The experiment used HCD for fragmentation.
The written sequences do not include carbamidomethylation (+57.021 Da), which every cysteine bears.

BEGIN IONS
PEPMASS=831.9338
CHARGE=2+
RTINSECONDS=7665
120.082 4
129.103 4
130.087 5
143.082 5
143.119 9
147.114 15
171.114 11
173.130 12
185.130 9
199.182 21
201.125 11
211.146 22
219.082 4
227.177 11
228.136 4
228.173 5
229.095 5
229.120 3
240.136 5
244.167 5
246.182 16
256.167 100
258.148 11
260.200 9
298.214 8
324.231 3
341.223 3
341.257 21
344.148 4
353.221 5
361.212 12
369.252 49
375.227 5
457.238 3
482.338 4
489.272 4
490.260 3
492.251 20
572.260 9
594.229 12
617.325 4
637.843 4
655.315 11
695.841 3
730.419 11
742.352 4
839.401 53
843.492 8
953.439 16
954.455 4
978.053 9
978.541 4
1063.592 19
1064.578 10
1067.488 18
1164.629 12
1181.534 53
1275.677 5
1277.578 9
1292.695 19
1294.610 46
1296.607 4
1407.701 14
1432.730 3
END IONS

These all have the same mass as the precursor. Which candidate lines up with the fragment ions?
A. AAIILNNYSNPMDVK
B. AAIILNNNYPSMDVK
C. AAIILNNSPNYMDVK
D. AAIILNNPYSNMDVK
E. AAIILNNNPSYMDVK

Best fit: E

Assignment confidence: high
Peak annotations:
| m/z | ion |
|---|---|
| 147.114 | y1 |
| 246.182 | y2 |
| 361.212 | y3 |
| 492.251 | y4 |
| 655.315 | y5 |
| 742.352 | y6 |
| 839.401 | y7 |
| 953.439 | y8 |
| 1067.488 | y9 |
| 1181.534 | y10 |
| 1294.610 | y11 |
| 1407.701 | y12 |
| 143.082 | b2 |
| 256.167 | b3 |
| 369.252 | b4 |
| 482.338 | b5 |
| 129.103 | y1-H2O |
| 130.087 | y1-NH3 |
| 695.841 | y12-NH3++ |
| 228.173 | a3 |
| 341.257 | a4 |
| 185.130 | AI internal |
| 199.182 | II-CO internal |
| 227.177 | II internal |
| 228.136 | LN internal |
| 229.095 | NN internal |
| 298.214 | AII internal |
| 341.223 | ILN internal |
| 594.229 | PSYMD internal |